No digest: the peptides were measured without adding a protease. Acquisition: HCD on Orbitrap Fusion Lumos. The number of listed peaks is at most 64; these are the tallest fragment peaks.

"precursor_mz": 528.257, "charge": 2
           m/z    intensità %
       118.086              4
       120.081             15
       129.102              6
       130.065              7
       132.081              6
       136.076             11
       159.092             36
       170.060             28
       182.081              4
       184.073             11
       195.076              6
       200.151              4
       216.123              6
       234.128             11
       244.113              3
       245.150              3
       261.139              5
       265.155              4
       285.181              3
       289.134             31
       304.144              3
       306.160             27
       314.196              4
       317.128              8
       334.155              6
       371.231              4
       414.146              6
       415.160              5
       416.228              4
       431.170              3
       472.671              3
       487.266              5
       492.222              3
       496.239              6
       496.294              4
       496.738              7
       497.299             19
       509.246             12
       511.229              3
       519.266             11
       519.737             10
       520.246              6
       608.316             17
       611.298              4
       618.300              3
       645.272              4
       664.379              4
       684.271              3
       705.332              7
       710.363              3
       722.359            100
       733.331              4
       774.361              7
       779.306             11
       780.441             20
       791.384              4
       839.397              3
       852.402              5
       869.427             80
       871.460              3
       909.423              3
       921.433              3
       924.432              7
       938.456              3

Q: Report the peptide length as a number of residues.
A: It has 8 residues.

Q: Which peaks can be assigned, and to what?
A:
| m/z | ion |
|---|---|
| 120.081 | imm. F |
| 136.076 | imm. Y |
| 159.092 | imm. W |
| 182.081 | y1 |
| 306.160 | a2 |
| 334.155 | b2 |
| 431.170 | b3-NH3 |
| 492.222 | y4-NH3 |
| 509.246 | y4 |
| 608.316 | y5 |
| 705.332 | y6-NH3 |
| 722.359 | y6 |
| 852.402 | y7-NH3 |
| 869.427 | y7 |

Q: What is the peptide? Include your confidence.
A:
1. WFNVRNGY [very strong, 99%]

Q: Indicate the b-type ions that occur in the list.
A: b2.